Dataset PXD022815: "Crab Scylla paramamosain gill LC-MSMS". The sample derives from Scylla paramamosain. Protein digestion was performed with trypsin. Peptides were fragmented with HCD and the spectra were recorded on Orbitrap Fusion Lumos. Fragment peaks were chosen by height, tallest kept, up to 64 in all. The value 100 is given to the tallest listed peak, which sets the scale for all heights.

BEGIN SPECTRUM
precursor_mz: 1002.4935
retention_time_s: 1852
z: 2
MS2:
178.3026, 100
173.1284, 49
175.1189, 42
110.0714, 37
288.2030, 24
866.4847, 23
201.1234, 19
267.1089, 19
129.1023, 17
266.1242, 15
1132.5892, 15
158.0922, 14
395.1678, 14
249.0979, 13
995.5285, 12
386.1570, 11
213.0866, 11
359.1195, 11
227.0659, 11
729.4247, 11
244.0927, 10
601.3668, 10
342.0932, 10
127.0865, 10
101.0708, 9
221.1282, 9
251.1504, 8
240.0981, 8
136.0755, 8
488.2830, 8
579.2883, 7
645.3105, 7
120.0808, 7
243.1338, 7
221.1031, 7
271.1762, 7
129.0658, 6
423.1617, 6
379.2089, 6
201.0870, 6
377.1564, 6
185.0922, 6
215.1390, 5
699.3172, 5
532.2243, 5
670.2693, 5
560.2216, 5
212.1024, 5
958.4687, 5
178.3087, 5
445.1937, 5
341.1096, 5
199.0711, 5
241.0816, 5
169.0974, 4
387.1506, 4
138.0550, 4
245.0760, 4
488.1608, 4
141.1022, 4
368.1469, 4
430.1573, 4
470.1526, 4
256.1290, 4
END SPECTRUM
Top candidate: SLEDDQALHEHQIAELR (confident)
PTMs: none
Elemental formula: C84H134N26O31
Monoisotopic mass: 2002.9708 Da
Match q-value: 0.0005
Source protein: Myosin motor domain-containing protein (O3P69_018921, A0AAW0SHC1)
Protein positions: 842-858
Observed mass: 2002.972 Da
Order not fixed by the main ion series: S1-L2, E3-D4, Q6-L8, A14-E15
Peak annotations: 101.0708 is imm. Q, 110.0714 is imm. H, 158.0922 is y1-NH3, 173.1284 is a2, 175.1189 is y1, 201.1234 is b2, 271.1762 is y2-NH3, 288.2030 is y2, 359.1195 is internal DDQ, 377.1564 is internal EHQ-H2O, 379.2089 is internal HQI, 395.1678 is internal EHQ, 430.1573 is internal DDQA, 445.1937 is b4, 488.1608 is internal EDDQ, 488.2830 is y4, 532.2243 is a5, 560.2216 is b5, 601.3668 is y5, 670.2693 is b6-H2O, 729.4247 is y6, 866.4847 is y7, 995.5285 is y8, 1132.5892 is y9